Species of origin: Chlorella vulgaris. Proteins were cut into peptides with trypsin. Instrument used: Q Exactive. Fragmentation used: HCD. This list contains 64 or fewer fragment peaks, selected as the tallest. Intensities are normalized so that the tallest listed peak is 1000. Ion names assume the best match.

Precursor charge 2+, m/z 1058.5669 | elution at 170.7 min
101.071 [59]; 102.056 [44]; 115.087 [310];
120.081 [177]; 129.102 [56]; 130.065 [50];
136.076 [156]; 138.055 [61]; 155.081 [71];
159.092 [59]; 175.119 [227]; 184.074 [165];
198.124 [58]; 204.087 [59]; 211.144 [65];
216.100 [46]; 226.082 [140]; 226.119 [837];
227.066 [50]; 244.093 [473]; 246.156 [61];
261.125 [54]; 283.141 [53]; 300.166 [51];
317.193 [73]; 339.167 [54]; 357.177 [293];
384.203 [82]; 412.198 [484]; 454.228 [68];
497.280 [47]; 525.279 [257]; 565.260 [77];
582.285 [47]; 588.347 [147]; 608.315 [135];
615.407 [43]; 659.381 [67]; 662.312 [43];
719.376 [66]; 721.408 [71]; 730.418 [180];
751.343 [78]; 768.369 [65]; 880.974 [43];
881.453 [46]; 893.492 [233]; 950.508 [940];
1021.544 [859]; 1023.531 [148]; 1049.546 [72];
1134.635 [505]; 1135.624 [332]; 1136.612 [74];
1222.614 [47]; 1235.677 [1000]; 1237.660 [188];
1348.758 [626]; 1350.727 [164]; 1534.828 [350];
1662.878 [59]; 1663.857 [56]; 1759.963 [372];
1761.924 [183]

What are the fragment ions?
a1 at 101.071 | immonium Y at 136.076 | immonium W at 159.092 | y1 at 175.119 | int(PQ-CO) at 198.124 | int(LP) at 211.144 | a2 at 216.100 | b2-H2O at 226.082 | int(PQ) at 226.119 | b2-NH3 at 227.066 | b2 at 244.093 | y2 at 246.156 | y3-NH3 at 300.166 | y3 at 317.193 | b3-H2O at 339.167 | b3 at 357.177 | int(PQW) at 412.198 | b4 at 454.228 | int(LPQW) at 525.279 | b5-NH3 at 565.260 | b5 at 582.285 | y6 at 588.347 | y7 at 659.381 | y8 at 730.418 | b6-NH3 at 751.343 | b6 at 768.369 | b7 at 881.453 | y9 at 893.492 | y10 at 950.508 | y11 at 1021.544 | precursor-H2O(2+) at 1049.546 | y12 at 1134.635 | y13 at 1235.677 | y14 at 1348.758 | y15 at 1534.828 | y16 at 1662.878 | y17 at 1759.963

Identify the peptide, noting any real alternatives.
QDLPQWLTLAGYAASAIAAR
Confidence: high, 99%

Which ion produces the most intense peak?
m/z 1235.677 is identified as y13, representing the last 13 residues (TLAGYAASAIAAR), charge 1+.